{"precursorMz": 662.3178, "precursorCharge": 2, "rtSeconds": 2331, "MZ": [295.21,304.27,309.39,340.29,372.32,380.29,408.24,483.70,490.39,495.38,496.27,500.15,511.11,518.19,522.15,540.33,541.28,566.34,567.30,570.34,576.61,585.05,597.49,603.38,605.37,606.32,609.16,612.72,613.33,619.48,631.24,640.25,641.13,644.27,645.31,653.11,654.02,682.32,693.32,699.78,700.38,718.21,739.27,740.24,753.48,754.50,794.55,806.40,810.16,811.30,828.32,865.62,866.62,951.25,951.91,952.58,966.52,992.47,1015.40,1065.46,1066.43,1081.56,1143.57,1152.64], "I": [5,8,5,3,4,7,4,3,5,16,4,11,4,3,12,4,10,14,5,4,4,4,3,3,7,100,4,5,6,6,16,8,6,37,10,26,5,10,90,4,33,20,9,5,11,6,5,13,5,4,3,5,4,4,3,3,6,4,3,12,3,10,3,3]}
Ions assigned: {"y3+": 380.29, "y8++": 483.70, "b4-H2O+": 500.15, "b4+": 518.19, "y9++": 541.28, "y5+": 606.32, "b5-H2O+": 613.33, "b5+": 631.24, "precursor-H2O++": 653.11, "y6+": 693.32, "b6-H2O+": 700.38, "b6+": 718.21, "y7+": 806.40, "y8+": 966.52, "b9+": 1015.40, "y9+": 1081.56, "b10+": 1143.57}
Suggested sequence: EIDC[Carbamidomethyl]LSPEAQR[Label:13C(6)], 0.99
Precursor error: -1.6 ppm
Intensity explained: 54%
Cleavages seen: 8 of 10
Precursor neutral mass: 1322.621 Da

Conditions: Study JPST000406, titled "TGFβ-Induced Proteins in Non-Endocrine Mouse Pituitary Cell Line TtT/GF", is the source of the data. Organism(s): Mus musculus. Experimental condition: strain: TtT/GF; material: cultured cells; silac mix: vehicle (light) and SB431542 TGFβ receptor I inhibitor (heavy); fraction: fraction 1. Protease: trypsin. Instrument for these spectra: LTQ Orbitrap. Fragment m/z values are accurate only to about 0.5.